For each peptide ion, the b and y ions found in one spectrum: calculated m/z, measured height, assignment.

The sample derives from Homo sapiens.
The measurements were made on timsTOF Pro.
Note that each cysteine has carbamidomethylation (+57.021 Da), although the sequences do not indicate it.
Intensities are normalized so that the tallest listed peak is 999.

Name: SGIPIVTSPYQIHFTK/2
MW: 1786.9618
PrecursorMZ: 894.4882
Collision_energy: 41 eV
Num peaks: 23
248.16 223 y2
258.14 153 b3
355.20 178 b4
395.23 295 y3
468.28 446 b5
532.29 361 y4
567.35 557 b6
645.37 318 y5
668.40 157 b7
755.43 239 b8
773.43 260 y6
852.48 171 b9
936.49 291 y7
1015.55 159 b10
1033.55 945 y8
1120.58 640 y9
1143.60 37 b11
1221.63 999 y10
1256.69 132 b12
1320.69 495 y11
1393.75 101 b13
1433.78 49 y12
1530.83 130 y13

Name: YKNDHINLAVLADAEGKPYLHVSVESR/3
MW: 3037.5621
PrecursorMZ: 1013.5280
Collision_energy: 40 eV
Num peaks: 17
499.76 489 b8^2
521.24 922 b4
577.29 664 y5
593.81 957 y10^2
657.86 245 y11^2
658.29 852 b5
676.36 580 y6
734.38 692 b13^2
771.38 300 b6
786.41 950 y14^2
879.44 363 y16^2
926.51 307 y8
926.98 824 b17^2
1057.04 999 b19^2
1168.61 70 b10
1186.62 126 y10
1281.69 692 b11

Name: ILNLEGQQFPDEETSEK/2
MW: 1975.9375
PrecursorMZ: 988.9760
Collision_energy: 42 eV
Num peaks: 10
363.19 484 y3
454.30 636 b4
583.34 659 b5
593.28 371 y5
896.48 999 b8
934.40 416 y8
1043.55 598 b9
1081.47 666 y9
1209.53 265 y10
1394.61 280 y12

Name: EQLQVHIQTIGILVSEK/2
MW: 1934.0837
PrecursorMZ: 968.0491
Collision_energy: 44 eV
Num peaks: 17
363.19 530 y3
462.26 644 y4
575.34 451 y5
598.32 999 b5
688.42 295 y6
735.38 421 b6
745.45 313 y7
848.46 289 b7
959.58 770 y9
976.52 385 b8
1087.64 205 y10
1190.65 120 b10
1200.72 445 y11
1337.78 169 y12
1360.76 397 b12
1473.84 566 b13
1564.91 319 y14

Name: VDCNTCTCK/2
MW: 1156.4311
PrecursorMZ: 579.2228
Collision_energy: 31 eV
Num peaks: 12
215.10 165 b2
307.14 271 y2
375.13 289 b3
408.19 311 y3
489.18 159 b4
568.22 882 y4
590.22 219 b5
669.27 734 y5
750.25 140 b6
783.31 862 y6
943.34 893 y7
1058.37 999 y8

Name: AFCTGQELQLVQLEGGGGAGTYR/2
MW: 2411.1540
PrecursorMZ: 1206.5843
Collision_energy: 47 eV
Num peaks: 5
338.18 744 y2
624.31 999 y6
795.37 724 y9
907.40 887 b8
924.42 591 y10

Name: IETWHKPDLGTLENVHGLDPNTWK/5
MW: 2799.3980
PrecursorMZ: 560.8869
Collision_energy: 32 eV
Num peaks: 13
333.19 611 y2
434.24 288 y3
548.28 458 y4
639.83 723 b11^2
645.34 999 y5
705.34 276 y12^2
760.36 429 y6
761.89 611 y13^2
795.41 852 b6
873.45 359 y7
892.47 229 b7
1007.49 564 b8
1166.60 347 y10